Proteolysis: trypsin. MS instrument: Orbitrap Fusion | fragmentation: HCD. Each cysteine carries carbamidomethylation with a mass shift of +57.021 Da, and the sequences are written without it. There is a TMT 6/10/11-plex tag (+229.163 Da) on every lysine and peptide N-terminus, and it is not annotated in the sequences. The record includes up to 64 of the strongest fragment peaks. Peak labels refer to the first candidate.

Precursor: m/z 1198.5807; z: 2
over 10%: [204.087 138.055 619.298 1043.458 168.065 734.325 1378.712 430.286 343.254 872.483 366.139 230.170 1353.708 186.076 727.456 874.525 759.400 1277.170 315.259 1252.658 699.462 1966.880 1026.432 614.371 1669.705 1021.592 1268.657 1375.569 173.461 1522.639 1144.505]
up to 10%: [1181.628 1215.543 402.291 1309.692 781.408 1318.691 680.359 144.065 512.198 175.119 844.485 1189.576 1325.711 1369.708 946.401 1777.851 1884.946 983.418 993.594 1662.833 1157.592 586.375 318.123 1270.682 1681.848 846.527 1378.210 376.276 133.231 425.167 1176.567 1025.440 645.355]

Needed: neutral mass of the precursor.
(m/z − 1.00728) × 2 = 2395.147 Da.

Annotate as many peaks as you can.
y1+ +R 175.119
y5+ 619.298
y6+ +D 734.325
y8+ +PD 946.401
y9+ +P 1043.458
y10+ +T 1144.505
y11+ +A 1215.543
y12+ +C 1375.569
y13+ +F 1522.639
y14+ +F 1669.705
y17+ +PSI 1966.880
b1+ +L 343.254
b2+ +S 430.286
b4+ +PS 614.371
b5+ +I 727.456
b6+ +F 874.525
b7+ +F 1021.592
b8+ +C 1181.628
b9+ +A 1252.658
b10+ +T 1353.708
b13+ +PPD 1662.833
b14+ +D 1777.851
y2-NH3+ 318.123
y9-H2O+ 1025.440
y9-NH3+ 1026.432
a1+ 315.259
a2+ 402.291
a4+ 586.375
a5+ 699.462
a6+ 846.527
a7+ 993.594
a10+ 1325.711
precursor-H2O++ 1189.576
internal PPDD 425.167
tag ion 230.170

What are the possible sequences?
LSPSIFFCATPPDDGNLCR
Match confidence: 99%